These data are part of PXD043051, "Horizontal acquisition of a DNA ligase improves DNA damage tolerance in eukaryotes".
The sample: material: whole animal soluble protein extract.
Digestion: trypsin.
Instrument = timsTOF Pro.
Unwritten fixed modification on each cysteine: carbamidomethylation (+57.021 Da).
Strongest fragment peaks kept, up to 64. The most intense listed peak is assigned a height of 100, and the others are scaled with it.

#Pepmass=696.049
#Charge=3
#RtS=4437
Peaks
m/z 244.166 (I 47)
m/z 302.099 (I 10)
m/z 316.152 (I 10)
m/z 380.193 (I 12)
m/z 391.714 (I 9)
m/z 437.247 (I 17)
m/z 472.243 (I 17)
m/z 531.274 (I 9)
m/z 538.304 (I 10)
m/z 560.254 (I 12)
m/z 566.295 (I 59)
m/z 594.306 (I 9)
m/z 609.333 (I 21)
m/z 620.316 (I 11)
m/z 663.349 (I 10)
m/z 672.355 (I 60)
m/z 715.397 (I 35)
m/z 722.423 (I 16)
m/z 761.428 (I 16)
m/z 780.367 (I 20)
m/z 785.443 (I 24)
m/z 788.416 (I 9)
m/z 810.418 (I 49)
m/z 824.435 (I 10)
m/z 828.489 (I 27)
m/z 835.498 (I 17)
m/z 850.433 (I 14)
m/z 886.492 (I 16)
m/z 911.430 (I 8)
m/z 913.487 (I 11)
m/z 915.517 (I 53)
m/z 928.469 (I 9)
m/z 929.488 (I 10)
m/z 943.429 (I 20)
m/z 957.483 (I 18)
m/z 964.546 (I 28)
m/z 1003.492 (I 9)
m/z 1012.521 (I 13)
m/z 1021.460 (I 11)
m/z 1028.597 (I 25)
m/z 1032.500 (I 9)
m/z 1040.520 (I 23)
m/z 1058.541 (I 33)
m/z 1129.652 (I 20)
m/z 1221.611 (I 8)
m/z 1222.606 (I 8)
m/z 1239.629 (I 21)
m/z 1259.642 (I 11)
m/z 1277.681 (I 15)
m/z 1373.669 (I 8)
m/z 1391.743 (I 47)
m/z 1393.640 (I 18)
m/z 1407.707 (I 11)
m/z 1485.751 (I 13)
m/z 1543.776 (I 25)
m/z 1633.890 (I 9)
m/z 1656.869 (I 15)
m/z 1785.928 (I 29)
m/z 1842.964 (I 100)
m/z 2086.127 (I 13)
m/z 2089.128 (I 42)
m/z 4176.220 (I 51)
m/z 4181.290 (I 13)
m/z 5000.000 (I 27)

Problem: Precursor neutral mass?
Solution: Using (m/z − 1.00728) × 3, the mass is 2085.125 Da.

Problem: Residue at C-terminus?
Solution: It is lysine (K).

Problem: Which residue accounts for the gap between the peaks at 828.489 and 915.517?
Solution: The match is serine (S): gap 87.028, residue mass 87.032.

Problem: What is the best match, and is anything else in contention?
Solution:
  SVIHEPFFTLSLDIKDPK (99%)

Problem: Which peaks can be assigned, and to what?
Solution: [(244.17, "y2+"), (316.15, "int(SLD)"), (380.19, "int(IHE)"), (437.25, "b4+"), (472.24, "int(DIKD)"), (538.30, "a5+"), (566.30, "b5+"), (663.35, "b6+"), (715.40, "y6+"), (810.42, "b7+"), (828.49, "y7+"), (913.49, "b16-NH3++"), (915.52, "y8+"), (929.49, "a8+"), (957.48, "b8+"), (1028.60, "y9+"), (1040.52, "b9-H2O+"), (1058.54, "b9+"), (1129.65, "y10+"), (1842.96, "b16+"), (2086.13, "precursor+")]

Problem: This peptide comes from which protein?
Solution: ubiquitinyl hydrolase 1 (EDS130_LOCUS22847, A0A814T3U2, Adineta ricciae), residues 624 to 641 (other genes whose proteins hold it: 2).

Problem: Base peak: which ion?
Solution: You are looking at b16+ at m/z 1842.964, which corresponds to the first 16 residues (SVIHEPFFTLSLDIKD), charge 1+.